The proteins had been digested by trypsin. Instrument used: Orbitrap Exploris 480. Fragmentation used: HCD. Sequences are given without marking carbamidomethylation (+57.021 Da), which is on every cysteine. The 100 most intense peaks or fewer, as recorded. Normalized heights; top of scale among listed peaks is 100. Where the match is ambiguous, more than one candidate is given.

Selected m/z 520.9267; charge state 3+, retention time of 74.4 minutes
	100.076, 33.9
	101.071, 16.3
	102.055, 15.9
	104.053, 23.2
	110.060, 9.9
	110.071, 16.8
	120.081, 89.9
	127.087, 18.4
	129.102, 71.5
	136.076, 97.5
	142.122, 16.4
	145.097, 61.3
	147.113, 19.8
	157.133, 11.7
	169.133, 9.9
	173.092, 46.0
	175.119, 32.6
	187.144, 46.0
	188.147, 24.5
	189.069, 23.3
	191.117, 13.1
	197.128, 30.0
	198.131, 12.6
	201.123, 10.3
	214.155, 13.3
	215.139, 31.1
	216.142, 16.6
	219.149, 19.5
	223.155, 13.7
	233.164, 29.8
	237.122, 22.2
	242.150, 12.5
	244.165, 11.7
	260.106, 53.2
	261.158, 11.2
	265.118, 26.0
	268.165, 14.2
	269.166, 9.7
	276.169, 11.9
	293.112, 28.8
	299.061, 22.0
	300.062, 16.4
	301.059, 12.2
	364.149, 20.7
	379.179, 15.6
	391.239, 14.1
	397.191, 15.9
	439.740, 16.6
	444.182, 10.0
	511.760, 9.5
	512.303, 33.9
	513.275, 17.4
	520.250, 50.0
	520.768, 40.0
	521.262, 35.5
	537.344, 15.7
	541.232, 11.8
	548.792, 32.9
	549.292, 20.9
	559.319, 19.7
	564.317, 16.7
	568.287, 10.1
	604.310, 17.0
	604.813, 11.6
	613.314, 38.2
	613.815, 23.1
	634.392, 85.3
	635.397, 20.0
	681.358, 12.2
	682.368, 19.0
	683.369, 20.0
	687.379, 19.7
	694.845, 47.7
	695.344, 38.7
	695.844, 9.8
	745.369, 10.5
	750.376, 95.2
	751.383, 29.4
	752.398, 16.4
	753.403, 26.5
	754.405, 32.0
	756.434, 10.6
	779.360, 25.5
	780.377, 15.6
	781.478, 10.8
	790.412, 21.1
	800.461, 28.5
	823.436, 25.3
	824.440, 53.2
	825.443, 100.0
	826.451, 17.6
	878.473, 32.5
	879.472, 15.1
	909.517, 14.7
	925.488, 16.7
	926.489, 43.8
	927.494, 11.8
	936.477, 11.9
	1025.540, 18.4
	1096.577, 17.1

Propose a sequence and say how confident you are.
ATYEAFKGEFLER
Confidence: high, 99%

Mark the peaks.
175.12 = y1, 564.32 = y4, 750.38 = y6, 878.47 = y7, 439.74 = y7^2, 1025.54 = y8, 513.28 = y8^2, 1096.58 = y9, 548.79 = y9^2, 613.31 = y10^2, 694.85 = y11^2, 745.37 = y12^2, 173.09 = b2, 604.31 = y10-H2O^2, 145.10 = a2, 364.15 = int. YEA, 102.06 = immonium E, 120.08 = immonium F, 136.08 = immonium Y, 549.29 = y9^2+i, 604.81 = y10-H2O^2+i, 613.82 = y10^2+i, 695.34 = y11^2+i, 695.84 = y11^2+2i, 751.38 = y6+i, 879.47 = y7+i

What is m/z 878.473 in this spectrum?
The annotation at m/z 878.473 is y7, which stands for the last 7 residues (KGEFLER), charge 1+.

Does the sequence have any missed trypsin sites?
Number missed: 1, directly after K7.